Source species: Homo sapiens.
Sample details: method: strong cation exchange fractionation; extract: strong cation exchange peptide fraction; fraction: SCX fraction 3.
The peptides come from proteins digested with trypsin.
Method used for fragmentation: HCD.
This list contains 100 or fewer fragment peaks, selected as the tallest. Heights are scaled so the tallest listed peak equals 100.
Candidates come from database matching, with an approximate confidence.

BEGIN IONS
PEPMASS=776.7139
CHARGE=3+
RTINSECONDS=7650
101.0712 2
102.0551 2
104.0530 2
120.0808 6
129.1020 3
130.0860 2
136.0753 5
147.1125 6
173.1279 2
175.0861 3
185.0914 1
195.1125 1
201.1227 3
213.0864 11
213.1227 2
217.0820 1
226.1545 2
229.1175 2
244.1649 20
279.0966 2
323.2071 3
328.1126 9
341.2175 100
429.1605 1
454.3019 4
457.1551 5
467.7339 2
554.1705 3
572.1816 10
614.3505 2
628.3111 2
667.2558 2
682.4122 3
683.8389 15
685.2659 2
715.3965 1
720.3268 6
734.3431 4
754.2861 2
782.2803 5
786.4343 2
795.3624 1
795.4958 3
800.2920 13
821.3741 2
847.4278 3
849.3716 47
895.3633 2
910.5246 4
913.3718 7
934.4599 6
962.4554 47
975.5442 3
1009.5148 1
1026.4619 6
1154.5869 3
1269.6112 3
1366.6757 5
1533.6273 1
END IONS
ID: DGYRLDEIPDDEDLDLIPPK [almost certain]
Modifications: none
Chemical formula: C102H158N24O38
Monoisotopic mass: 2327.1169 Da
Mass error: +1.3 ppm
Measured neutral mass: 2327.120 Da
Order taken from the database: D1-D6, D11-E12, D15-L16
Fragment matches: 147.1125 y1, 244.1649 y2, 341.2175 y3, 454.3019 y4, 682.4122 y6, 795.4958 y7, 910.5246 y8, 1154.5869 y10, 1269.6112 y11, 1366.6757 y12, 683.8389 y12++, 720.3268 b6, 849.3716 b7, 962.4554 b8, 1533.6273 b13, 129.1020 y1-H2O, 130.0860 y1-NH3, 226.1545 y2-H2O, 323.2071 y3-H2O, 821.3741 a7, 934.4599 a8, 185.0914 int. PD-CO, 195.1125 int. PP, 201.1227 int. LD-CO, 213.0864 int. PD, 229.1175 int. LD, 328.1126 int. PDD, 457.1551 int. PDDE, 572.1816 int. PDDED, 685.2659 int. PDDEDL, 102.0551 imm(E), 136.0753 imm(Y)